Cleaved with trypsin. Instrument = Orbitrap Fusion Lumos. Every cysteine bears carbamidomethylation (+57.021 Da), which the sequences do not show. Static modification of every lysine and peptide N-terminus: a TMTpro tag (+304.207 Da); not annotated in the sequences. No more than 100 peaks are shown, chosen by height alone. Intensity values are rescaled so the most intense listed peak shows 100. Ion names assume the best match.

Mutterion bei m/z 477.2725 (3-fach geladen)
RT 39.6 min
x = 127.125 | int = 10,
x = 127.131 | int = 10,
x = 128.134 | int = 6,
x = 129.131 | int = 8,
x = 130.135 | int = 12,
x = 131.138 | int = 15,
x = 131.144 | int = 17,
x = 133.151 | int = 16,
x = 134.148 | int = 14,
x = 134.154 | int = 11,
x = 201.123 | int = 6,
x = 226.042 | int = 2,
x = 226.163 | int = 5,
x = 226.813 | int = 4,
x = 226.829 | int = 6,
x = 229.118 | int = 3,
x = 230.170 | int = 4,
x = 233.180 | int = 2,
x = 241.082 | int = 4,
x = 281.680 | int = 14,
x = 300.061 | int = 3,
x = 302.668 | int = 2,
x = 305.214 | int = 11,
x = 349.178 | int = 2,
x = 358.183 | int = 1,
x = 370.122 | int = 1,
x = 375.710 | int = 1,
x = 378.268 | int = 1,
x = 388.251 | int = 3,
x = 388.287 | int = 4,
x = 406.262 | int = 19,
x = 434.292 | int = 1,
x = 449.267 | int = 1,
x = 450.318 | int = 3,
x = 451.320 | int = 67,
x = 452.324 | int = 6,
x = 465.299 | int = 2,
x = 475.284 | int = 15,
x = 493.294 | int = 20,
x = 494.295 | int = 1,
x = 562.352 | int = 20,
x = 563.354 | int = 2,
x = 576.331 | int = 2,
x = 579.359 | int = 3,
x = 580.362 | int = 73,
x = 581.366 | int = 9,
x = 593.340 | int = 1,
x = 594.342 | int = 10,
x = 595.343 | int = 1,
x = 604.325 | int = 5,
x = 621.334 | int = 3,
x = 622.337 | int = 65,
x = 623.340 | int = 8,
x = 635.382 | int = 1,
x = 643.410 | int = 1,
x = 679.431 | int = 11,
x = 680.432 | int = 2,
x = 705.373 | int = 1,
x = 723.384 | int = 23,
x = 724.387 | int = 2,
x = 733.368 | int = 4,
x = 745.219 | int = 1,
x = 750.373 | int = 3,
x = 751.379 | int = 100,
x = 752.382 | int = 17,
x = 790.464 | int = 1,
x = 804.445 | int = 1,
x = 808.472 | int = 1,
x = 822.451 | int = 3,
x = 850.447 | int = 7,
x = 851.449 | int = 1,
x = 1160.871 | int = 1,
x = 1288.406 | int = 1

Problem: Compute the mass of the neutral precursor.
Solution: From (m/z − 1.00728) × 3 we get 1428.796 Da.

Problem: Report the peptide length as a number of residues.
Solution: Residues: 7.

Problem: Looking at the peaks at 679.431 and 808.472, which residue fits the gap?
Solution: Taking the difference yields 129.041, in agreement with glutamate (E), residue mass 129.043.

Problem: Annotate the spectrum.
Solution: y(1) (451.320), y(1)^2 (226.163), y(2) (580.362), y(3) (679.431), y(4) (808.472), b(1) (406.262), b(2) (493.294), b(3) (622.337), b(4) (751.379), b(5) (850.447), y(1)-NH3 (434.292), y(2)-H2O (562.352), y(2)-H2O^2 (281.680), y(4)-H2O (790.464), b(2)-H2O (475.284), b(3)-H2O (604.325), b(4)-H2O (733.368), a(1) (378.268), a(2) (465.299), a(3) (594.342), a(4) (723.384), a(5) (822.451), EV-CO internal (201.123), EV internal (229.118), intact tag (305.214), reporter (127.125), reporter (127.131), reporter (128.134), reporter (129.131), reporter (130.135), reporter (131.138), reporter (131.144), reporter (133.151), reporter (134.148), reporter (134.154), y(1) 13C (452.324), b(2) 13C (494.295), y(2)-H2O 13C (563.354), y(2) 13C (581.366), a(3) 13C (595.343), b(3) 13C (623.340), y(3) 13C (680.432), a(4) 13C (724.387), b(4) 13C (752.382), b(5) 13C (851.449)

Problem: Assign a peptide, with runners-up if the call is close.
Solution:
- TSEEVEK (99%)